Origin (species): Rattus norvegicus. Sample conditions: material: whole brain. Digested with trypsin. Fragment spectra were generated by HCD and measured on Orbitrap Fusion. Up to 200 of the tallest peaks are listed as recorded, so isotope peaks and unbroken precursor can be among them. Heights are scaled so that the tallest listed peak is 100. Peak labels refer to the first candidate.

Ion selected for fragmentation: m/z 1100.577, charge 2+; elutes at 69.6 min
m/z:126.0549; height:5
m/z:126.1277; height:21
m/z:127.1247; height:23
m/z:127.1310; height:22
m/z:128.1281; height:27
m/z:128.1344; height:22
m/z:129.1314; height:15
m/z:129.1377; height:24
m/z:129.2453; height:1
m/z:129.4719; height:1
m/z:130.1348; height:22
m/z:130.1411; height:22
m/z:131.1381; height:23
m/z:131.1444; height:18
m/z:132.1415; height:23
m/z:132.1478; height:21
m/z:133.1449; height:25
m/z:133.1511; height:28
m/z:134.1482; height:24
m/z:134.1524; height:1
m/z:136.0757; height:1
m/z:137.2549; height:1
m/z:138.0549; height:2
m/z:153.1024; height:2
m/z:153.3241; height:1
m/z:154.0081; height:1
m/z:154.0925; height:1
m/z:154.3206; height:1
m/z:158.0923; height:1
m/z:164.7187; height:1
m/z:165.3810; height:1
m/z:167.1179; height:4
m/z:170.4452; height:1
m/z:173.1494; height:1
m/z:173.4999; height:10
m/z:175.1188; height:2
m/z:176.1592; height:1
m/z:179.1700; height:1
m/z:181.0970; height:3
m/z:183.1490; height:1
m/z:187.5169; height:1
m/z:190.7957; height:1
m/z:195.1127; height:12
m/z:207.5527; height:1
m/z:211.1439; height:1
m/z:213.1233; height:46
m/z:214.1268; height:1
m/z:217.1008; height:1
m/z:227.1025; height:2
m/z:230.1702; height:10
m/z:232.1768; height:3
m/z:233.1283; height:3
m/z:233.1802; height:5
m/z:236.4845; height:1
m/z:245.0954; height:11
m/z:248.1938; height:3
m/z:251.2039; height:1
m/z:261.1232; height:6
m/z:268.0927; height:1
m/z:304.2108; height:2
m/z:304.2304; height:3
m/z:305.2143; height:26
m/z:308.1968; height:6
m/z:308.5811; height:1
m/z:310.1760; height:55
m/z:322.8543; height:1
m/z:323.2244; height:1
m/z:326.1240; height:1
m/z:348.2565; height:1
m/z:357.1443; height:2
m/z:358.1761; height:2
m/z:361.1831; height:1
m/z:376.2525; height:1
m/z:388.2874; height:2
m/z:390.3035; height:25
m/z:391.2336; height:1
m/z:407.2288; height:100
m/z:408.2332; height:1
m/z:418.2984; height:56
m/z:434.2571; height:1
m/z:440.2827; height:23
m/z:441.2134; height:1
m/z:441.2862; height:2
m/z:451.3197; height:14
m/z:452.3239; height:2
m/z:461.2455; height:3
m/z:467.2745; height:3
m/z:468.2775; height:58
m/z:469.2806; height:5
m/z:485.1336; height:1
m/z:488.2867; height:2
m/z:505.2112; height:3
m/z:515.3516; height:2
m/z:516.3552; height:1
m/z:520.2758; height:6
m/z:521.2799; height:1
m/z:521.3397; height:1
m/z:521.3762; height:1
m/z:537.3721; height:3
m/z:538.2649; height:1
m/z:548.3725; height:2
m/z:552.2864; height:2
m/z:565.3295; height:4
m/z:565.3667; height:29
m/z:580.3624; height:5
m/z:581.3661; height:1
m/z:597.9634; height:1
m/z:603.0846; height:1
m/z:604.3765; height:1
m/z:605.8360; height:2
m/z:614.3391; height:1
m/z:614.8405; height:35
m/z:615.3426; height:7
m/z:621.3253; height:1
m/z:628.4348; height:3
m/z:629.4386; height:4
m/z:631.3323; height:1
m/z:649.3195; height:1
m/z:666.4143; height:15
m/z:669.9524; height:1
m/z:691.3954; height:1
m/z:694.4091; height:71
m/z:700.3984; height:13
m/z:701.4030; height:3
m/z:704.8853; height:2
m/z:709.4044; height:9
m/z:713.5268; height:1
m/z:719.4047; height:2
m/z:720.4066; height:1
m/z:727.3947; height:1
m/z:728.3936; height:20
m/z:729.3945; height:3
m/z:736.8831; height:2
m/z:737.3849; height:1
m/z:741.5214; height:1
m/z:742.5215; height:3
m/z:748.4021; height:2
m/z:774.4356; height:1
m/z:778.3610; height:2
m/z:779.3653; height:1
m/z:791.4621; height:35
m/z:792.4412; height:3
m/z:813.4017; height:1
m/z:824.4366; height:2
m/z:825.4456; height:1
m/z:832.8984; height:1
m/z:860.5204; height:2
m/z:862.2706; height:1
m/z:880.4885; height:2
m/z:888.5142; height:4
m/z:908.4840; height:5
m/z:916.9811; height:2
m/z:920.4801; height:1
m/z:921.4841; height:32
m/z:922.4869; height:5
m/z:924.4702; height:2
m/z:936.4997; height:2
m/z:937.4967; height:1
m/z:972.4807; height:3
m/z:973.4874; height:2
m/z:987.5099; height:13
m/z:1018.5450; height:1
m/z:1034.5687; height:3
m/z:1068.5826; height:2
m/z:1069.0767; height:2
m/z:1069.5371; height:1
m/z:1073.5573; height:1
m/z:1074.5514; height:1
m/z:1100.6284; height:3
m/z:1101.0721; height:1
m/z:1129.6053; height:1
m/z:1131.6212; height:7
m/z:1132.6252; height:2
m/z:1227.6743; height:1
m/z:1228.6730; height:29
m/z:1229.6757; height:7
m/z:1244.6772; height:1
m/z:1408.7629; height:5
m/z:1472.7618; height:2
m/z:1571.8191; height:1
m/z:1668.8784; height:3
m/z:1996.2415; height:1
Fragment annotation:
mz,ion
468.28,b1
614.84,y8++
921.48,y5
1228.67,y8
133.15,reporter
128.13,reporter
305.21,whole tag
133.14,reporter
134.15,reporter
129.14,reporter
127.12,reporter
131.14,reporter
440.28,a1
132.14,reporter
127.13,reporter
130.13,reporter
130.14,reporter
128.13,reporter
126.13,reporter
132.15,reporter
728.39,b3
131.14,reporter
129.13,reporter
451.32,y1
700.40,a3
709.40,y3
1229.68,y8 isotope
1131.62,y7
615.34,y8++ isotope
308.20,internal PPL
520.28,internal PPLPD
580.36,y2
922.49,y5 isotope
469.28,b1 isotope
1408.76,y10-CH4SO
908.48,b5-CH4SO
565.33,b2
505.21,internal PYPM[Oxidation]
1034.57,y6
729.39,b3 isotope
701.40,a3 isotope
972.48,b5
1668.88,y12-CH4SO
1472.76,y10
358.18,internal PYP
736.88,y10++
704.89,y10-CH4SO++
441.29,a1 isotope
1069.08,precursor-CH4SO++ isotope
1068.58,precursor-CH4SO++
452.32,y1 isotope
1132.63,y7 isotope
552.29,internal PM[Oxidation]PPL
605.84,y8-H2O++
973.49,b5 isotope
824.44,y4
1571.82,y11-CH4SO
825.45,y4 isotope
737.38,y10++ isotope
649.32,internal PPLPDE
1069.54,b6
691.40,y3-H2O
521.28,internal PPLPD isotope
136.08,immonium Y
581.37,y2 isotope
134.15,reporter
Candidate sequences: {"[TMTpro]-YPYPM[Oxidation]PPLPDEEK[TMTpro]": "99%"}
Molecular formula: C90[13C]14H156N16[15N]4O29S; Calculated mass: 2199.1419 Da; Explained intensity: 53%; Bond coverage: 11 of 12; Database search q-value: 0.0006; Protein: ADAM metallopeptidase domain 22 (Adam22, A0A8I5Y6E8); Taxon: Rattus norvegicus; Residues whose order the peaks leave open: P4-M5